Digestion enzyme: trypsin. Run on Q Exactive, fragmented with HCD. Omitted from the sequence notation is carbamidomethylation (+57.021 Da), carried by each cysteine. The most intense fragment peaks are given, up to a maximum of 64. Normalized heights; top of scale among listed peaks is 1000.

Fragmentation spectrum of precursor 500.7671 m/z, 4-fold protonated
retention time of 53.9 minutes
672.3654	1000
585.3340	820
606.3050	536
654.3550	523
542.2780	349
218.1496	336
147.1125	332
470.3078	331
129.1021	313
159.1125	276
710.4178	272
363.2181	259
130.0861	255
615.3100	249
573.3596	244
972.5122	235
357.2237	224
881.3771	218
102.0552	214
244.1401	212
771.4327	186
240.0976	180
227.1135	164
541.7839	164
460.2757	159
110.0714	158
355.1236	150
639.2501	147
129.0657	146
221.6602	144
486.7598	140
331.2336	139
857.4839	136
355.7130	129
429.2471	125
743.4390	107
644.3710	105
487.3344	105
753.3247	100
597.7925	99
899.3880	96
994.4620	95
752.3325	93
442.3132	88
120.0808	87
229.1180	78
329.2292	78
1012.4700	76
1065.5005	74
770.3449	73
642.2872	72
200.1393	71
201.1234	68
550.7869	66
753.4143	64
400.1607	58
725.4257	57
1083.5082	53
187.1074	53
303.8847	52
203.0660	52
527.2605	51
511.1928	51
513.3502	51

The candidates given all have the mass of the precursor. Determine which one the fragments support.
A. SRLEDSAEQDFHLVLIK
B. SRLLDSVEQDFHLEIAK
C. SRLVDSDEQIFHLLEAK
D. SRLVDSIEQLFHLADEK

Answer: B

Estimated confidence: near certain, 99%
Fragment annotation: 147.11 -> y1, 218.15 -> y2, 331.23 -> y3, 460.28 -> y4, 573.36 -> y5, 710.42 -> y6, 355.71 -> y6++, 857.48 -> y7, 429.25 -> y7++, 972.51 -> y8, 486.76 -> y8++, 550.79 -> y9++, 615.31 -> y10++, 244.14 -> b2, 357.22 -> b3, 470.31 -> b4, 585.33 -> b5, 672.37 -> b6, 771.43 -> b7, 129.10 -> y1-H2O, 130.09 -> y1-NH3, 200.14 -> y2-H2O, 201.12 -> y2-NH3, 541.78 -> y9-H2O++, 542.28 -> y9-NH3++, 606.31 -> y10-H2O++, 227.11 -> b2-NH3, 654.36 -> b6-H2O, 329.23 -> a3, 442.31 -> a4, 644.37 -> a6, 743.44 -> a7, 159.11 -> internal-SV-CO, 187.11 -> internal-SV, 203.07 -> internal-DS, 229.12 -> internal-LD, 400.16 -> internal-DFH, 527.26 -> internal-FHLE, 102.06 -> immonium E, 110.07 -> immonium H, 120.08 -> immonium F